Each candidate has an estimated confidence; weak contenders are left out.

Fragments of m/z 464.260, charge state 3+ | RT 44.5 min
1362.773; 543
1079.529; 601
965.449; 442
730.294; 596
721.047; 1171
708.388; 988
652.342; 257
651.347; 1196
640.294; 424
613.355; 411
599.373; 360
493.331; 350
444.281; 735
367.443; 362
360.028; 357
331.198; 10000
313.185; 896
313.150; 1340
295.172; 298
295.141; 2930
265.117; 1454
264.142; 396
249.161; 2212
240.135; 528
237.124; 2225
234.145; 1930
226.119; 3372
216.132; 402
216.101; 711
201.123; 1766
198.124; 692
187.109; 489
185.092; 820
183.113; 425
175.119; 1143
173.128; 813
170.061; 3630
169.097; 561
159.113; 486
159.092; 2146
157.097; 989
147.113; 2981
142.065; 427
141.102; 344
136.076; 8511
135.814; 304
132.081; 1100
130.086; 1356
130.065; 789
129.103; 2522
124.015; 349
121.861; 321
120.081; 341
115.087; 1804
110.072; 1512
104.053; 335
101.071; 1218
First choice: VSAPQSITYLPSK
Confidence in the match: firm
Other possibilities: n/a
Calculated mass: 1389.7504 Da; Cleavages seen: 6 of 12; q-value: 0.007; From protein: Lipoprotein (HMPREF9195_00934, A0AA87NRF3); Protein positions: 234-246; Precursor neutral mass: 1389.758 Da
Ions assigned:
1362.773; 543 ?
1079.529; 601 ?
965.449; 442 ?
730.294; 596 ?
721.047; 1171 ?
708.388; 988 y6
652.342; 257 ?
651.347; 1196 ?
640.294; 424 ?
613.355; 411 ?
599.373; 360 ?
493.331; 350 ?
444.281; 735 y4
367.443; 362 ?
360.028; 357 ?
331.198; 10000 y3
313.185; 896 y3-18
313.150; 1340 int(PQS)
295.172; 298 y5-18^2
295.141; 2930 int(PQS-18)
265.117; 1454 int(TY)
264.142; 396 ?
249.161; 2212 ?
240.135; 528 b3-18
237.124; 2225 int(TY-28)
234.145; 1930 y2
226.119; 3372 int(PQ)
216.132; 402 y2-18
216.101; 711 ?
201.123; 1766 int(SI)
198.124; 692 int(PQ-28)
187.109; 489 b2
185.092; 820 int(PS)
183.113; 425 int(SI-18)
175.119; 1143 ?
173.128; 813 int(SI-28)
170.061; 3630 ?
169.097; 561 b2-18
159.113; 486 a2
159.092; 2146 ?
157.097; 989 y3-18^2
147.113; 2981 y1
142.065; 427 ?
141.102; 344 ?
136.076; 8511 imm(Y)
135.814; 304 ?
132.081; 1100 ?
130.086; 1356 y1-17
130.065; 789 ?
129.103; 2522 y1-18
124.015; 349 ?
121.861; 321 ?
120.081; 341 ?
115.087; 1804 ?
110.072; 1512 ?
104.053; 335 ?
101.071; 1218 imm(Q)

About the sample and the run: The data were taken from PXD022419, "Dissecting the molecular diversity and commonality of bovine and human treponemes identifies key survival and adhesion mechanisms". Sample conditions: material: cell pellet. Protein cleavage by trypsin. Note that the instrument was Q Exactive.